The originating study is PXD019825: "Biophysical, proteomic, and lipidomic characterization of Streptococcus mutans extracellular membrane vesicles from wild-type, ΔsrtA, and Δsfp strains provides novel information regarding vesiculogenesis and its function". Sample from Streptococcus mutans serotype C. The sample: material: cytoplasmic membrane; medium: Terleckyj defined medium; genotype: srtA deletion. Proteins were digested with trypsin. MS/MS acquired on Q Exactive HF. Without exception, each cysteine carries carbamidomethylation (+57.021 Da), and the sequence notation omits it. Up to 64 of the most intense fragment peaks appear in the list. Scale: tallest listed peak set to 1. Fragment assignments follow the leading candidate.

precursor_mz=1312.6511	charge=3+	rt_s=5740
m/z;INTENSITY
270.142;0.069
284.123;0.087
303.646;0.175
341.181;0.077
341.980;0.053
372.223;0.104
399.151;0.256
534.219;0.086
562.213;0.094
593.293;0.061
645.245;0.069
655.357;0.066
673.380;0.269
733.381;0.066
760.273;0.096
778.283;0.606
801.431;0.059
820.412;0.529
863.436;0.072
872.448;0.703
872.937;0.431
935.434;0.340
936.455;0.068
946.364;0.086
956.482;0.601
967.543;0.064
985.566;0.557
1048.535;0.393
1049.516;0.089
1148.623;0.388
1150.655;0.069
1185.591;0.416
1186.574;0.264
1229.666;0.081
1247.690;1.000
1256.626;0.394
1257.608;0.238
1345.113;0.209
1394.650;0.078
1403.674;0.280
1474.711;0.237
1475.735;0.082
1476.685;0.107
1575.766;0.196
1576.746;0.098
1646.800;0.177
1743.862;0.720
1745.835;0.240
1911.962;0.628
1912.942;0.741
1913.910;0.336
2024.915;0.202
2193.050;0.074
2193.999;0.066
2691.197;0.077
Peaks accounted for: 270.142 = int PAT, 284.123 = int PAD, 341.181 = int APAT, 372.223 = b4, 399.151 = int PADD, 562.213 = int PADDY, 593.293 = y10²⁺, 673.380 = b7, 733.381 = y6, 801.431 = b8, 820.412 = y7, 863.436 = y16-H2O²⁺, 872.448 = y16²⁺, 935.434 = y8, 956.482 = y18²⁺, 967.543 = b10-H2O, 985.566 = b10, 1048.535 = y9, 1148.623 = b11, 1185.591 = y10, 1229.666 = b12-H2O, 1247.690 = b12, 1256.626 = y11, 1345.113 = y25²⁺, 1394.650 = y26²⁺, 1403.674 = y12, 1474.711 = y13, 1575.766 = y14, 1646.800 = y15, 1743.862 = y16, 1911.962 = y18, 2193.050 = b21
Peptide candidates: {"KGSVTSIQAIYVPADDYTDPAPATAFAHLDSTTNLER": "99%"}
Chemical formula: C173H267N45O60
Theoretical neutral mass: 3934.9225 Da
Bonds covered: 18 of 36
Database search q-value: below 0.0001
Source protein: ATP synthase subunit beta (atpD, P95789)